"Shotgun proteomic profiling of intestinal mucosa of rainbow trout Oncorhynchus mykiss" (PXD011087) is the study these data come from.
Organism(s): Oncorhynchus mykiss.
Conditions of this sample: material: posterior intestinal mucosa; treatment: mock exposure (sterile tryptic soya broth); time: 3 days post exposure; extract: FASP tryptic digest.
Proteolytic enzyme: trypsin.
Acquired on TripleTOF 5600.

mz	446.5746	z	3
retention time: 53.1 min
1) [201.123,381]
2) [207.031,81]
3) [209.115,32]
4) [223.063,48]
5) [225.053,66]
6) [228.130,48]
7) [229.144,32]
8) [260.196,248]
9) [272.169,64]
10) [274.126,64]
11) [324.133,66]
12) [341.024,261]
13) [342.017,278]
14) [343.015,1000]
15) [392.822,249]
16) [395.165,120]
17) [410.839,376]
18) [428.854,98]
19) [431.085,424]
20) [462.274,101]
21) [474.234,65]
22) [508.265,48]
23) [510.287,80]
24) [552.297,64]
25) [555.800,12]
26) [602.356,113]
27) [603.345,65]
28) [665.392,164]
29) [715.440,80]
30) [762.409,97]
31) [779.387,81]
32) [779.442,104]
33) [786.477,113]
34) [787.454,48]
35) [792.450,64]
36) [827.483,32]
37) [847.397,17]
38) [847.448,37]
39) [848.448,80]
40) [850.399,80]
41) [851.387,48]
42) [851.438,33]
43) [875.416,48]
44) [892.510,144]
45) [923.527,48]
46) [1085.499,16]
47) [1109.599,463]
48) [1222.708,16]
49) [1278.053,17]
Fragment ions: 260.20 is y2 +LK, 602.36 is y5 +LND, 715.44 is y6 +I, 786.48 is y7 +A, 923.53 is y8 +H, 462.27 is y8++, 1109.60 is y10 +AD, 1222.71 is y11 +I, 603.35 is y11-NH3++, 201.12 is a2, 324.13 is internal ADH
Suggested sequence: DIADHAILNDLK, probability 98%
Modifications: none; Chemical formula: C58H96N16O20; Precursor error: +2.5 ppm; Share of listed intensity explained: 27%; Backbone bonds with an ion: 7 of 11; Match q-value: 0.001; Neutral mass: 1336.702 Da; Order not shown by the fragments: A3-D4, L8-D10, L11-K12